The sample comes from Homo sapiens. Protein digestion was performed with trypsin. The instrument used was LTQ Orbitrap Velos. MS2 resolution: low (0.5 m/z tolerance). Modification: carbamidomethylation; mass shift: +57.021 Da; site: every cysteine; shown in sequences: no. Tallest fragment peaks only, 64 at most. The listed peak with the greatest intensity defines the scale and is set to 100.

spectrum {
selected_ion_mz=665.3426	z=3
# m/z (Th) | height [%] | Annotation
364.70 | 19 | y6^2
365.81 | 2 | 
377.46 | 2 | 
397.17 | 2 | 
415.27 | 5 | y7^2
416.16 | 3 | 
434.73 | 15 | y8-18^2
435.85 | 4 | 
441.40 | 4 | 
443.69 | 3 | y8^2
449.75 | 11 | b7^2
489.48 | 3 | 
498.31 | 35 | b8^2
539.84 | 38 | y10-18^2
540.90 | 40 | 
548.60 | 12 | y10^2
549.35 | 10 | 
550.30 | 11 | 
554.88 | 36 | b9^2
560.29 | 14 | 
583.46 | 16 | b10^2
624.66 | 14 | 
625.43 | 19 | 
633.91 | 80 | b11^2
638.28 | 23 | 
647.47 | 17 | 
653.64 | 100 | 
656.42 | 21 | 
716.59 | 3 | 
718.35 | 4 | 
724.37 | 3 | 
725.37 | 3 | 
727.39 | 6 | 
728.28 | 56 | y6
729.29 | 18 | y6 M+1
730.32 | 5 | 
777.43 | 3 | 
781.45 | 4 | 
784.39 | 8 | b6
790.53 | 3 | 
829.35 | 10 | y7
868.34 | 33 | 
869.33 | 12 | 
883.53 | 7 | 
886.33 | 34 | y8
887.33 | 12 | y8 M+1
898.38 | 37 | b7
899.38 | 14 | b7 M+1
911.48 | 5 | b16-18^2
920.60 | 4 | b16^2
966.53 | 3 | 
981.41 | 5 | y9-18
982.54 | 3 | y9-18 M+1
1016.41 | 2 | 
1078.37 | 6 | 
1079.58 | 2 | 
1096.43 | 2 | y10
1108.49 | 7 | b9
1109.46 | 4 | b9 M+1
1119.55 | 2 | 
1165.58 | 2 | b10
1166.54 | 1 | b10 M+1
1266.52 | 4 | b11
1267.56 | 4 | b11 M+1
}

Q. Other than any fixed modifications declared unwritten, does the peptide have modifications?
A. Yes, this peptide has a heavy SILAC label on R2, oxidation on M16 and a heavy SILAC label on K17.

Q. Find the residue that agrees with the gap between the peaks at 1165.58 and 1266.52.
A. The two peaks differ by 100.94; this matches threonine (T), residue mass 101.05.

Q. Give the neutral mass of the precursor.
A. Evaluating 3 × (m/z − 1.00728) gives 1993.006 Da.

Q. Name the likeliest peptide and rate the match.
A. VR(+10)EEIFNPLGTPSQNM(ox)K(+8) (0.99)

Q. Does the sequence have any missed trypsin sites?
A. Zero missed sites.

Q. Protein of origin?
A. Interferon-induced GTP-binding protein Mx2 (MX2, P20592), residues 592 to 608.

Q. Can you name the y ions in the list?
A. y6, y7, y8 and y10.

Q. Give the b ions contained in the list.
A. b6, b7, b8, b9, b10, b11 and b16.